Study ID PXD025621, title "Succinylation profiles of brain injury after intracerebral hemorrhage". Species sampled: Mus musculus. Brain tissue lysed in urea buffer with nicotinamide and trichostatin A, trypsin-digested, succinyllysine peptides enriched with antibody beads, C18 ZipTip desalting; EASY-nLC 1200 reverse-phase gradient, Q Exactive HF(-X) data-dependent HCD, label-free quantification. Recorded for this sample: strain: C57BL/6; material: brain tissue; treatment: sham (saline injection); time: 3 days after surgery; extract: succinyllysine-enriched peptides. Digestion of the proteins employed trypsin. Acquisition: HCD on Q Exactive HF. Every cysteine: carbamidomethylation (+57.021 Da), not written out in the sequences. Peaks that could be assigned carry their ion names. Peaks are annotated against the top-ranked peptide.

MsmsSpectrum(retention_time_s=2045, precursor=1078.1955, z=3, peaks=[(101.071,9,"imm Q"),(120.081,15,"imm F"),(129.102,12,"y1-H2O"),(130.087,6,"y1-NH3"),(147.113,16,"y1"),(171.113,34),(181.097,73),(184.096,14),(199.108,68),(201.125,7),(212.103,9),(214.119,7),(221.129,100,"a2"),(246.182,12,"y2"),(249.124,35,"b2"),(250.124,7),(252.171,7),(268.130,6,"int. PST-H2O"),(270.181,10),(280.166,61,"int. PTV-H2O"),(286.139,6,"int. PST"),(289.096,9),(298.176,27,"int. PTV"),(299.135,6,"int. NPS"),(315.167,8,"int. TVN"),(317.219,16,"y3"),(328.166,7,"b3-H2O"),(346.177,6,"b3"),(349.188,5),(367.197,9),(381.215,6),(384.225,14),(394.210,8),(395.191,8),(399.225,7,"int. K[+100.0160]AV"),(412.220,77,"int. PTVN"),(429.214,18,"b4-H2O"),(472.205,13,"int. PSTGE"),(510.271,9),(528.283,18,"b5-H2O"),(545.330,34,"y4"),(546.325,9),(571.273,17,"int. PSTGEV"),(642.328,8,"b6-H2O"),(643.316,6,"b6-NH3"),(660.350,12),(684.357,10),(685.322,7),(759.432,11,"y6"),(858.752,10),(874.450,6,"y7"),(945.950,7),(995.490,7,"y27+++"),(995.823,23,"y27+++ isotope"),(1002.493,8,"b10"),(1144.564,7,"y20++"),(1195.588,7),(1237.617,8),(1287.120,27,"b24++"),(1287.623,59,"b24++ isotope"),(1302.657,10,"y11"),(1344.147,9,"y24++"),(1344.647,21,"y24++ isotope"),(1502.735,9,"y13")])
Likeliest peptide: TFPTVNPSTGEVICQVAEGNKEDVDK[+100.0160]AVK
Confidence: 99%
Competing matches: nothing close
Modified residues: succinylation on K26
Chemical formula: C138H222N36O51S
Theoretical neutral mass: 3231.5605 Da
Matched intensity: 66%
Source protein: Aldehyde dehydrogenase, mitochondrial (Aldh2, P47738)
Protein's organism: Mus musculus
Precursor neutral mass: 3231.565 Da
Order not shown by the fragments: T1-F2, T4-V5, N6-T9, E11-V16, A17-E18, G19-E22